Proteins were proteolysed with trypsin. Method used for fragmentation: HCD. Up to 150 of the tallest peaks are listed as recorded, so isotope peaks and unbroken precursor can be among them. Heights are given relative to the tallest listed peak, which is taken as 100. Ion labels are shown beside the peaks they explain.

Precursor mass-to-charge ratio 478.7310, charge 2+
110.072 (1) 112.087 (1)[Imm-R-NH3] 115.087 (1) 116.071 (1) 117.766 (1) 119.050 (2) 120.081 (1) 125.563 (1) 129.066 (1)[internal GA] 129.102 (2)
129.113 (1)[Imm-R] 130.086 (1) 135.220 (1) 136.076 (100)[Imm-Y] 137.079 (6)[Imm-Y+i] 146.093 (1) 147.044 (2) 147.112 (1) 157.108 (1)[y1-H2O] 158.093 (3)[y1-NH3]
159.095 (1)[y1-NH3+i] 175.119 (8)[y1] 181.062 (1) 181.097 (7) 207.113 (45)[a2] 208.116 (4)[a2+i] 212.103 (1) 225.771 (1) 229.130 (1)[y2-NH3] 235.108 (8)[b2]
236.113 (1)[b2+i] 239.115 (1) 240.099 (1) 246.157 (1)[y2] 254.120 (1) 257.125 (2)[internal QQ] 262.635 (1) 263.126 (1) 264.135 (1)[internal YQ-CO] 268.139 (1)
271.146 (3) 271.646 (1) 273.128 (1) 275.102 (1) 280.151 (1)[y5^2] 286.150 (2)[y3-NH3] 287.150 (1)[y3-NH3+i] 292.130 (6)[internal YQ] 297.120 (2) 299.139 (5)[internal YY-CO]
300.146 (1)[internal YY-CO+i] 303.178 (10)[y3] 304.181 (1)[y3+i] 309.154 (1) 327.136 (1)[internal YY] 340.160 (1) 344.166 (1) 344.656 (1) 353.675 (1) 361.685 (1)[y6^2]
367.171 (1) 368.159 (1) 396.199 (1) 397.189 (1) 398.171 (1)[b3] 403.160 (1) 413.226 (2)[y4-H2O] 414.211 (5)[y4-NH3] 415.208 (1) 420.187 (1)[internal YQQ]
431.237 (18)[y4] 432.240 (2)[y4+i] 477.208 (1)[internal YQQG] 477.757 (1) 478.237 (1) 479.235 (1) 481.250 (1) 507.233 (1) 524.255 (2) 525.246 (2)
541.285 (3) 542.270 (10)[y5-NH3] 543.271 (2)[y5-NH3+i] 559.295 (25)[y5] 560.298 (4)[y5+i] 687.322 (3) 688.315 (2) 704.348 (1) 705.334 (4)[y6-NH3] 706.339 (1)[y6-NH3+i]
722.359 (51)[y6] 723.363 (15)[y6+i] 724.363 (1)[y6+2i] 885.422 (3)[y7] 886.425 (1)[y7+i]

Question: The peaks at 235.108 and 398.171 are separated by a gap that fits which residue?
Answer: Taking the difference yields 163.063, in agreement with tyrosine (Y), residue mass 163.063.

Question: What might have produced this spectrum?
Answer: {"AYYQQGAR": "very strong"}